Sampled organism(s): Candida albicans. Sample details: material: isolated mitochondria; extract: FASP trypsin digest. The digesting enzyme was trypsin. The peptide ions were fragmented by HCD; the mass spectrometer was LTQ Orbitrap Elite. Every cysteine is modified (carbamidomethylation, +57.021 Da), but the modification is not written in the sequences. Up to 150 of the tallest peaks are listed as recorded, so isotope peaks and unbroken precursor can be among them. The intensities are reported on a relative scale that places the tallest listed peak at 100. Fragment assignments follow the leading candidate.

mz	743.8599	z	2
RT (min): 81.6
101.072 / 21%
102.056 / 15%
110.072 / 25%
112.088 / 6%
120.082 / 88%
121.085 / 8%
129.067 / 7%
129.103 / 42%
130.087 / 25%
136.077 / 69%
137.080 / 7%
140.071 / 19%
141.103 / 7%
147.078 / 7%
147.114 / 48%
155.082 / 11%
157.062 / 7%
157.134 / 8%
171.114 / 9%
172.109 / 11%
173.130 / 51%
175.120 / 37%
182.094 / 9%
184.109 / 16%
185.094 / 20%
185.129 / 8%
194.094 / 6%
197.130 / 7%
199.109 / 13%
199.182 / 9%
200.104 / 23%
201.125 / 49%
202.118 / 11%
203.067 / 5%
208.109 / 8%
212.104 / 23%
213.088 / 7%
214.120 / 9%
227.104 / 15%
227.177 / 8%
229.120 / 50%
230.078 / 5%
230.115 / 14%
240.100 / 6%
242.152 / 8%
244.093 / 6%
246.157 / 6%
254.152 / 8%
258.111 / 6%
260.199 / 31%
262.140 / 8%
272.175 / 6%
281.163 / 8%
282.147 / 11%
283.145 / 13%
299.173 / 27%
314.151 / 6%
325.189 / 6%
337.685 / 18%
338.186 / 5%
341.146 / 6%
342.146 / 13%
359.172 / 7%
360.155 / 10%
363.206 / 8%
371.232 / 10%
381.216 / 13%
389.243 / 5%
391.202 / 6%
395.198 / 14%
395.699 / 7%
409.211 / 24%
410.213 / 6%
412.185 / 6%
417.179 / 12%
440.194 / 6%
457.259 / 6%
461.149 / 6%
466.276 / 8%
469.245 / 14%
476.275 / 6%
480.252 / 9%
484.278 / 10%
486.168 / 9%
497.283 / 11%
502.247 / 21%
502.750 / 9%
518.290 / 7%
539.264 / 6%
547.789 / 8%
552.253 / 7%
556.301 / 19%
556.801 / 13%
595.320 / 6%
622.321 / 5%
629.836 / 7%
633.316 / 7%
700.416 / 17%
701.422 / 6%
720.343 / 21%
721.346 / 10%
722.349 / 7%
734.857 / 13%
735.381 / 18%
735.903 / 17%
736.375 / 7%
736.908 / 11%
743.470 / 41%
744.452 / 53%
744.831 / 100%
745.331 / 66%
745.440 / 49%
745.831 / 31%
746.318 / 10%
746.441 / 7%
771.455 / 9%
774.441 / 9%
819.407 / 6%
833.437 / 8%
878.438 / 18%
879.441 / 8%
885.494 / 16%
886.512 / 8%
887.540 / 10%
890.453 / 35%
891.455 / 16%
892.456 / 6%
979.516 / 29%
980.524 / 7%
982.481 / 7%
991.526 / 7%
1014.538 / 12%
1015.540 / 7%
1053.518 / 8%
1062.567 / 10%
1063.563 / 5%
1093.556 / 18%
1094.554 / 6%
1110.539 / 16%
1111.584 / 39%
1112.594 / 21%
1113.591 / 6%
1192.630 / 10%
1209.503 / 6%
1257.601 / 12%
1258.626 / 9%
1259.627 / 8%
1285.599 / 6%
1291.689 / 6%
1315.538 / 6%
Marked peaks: 147.114 (y1 +K) | 260.199 (y2 +L) | 389.243 (y3 +E) | 518.290 (y4 +E) | 633.316 (y5 +D) | 720.343 (y6 +S) | 833.437 (y7 +I) | 890.453 (y8 +G) | 1053.518 (y9 +Y) | 1110.539 (y10 +G) | 1257.601 (y11 +F) | 230.115 (b2 +QT) | 129.103 (y1-H2O) | 130.087 (y1-NH3) | 371.232 (y3-H2O) | 212.104 (b2-H2O) | 213.088 (b2-NH3) | 359.172 (b3-H2O) | 360.155 (b3-NH3) | 417.179 (b4-NH3) | 101.072 (a1) | 202.118 (a2) | 734.857 (parent-H2O²⁺) | 391.202 (internal GYGI) | 102.056 (immonium E) | 120.082 (immonium F) | 136.077 (immonium Y) | 121.085 (immonium F iso1) | 137.080 (immonium Y iso1) | 721.346 (y6 iso1) | 722.349 (y6 iso2) | 891.455 (y8 iso1) | 892.456 (y8 iso2)
Sequence: QTFGYGISDEELK 99%
Theoretical neutral mass: 1485.6987 Da
Mass error: +4.4 ppm
Bond coverage: 11 of 12
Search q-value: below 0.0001
Protein's organism: Candida albicans
Measured neutral mass: 1485.705 Da
Residues whose order the peaks leave open: Q1-T2
Probably mixed in: VEFPENAGNALVAR (2+), giving 175.120 (y1) | 229.120 (b2) | 246.157 (y2) | 700.416 (y7) | 771.455 (y8) | 885.494 (y9) | 1014.538 (y10)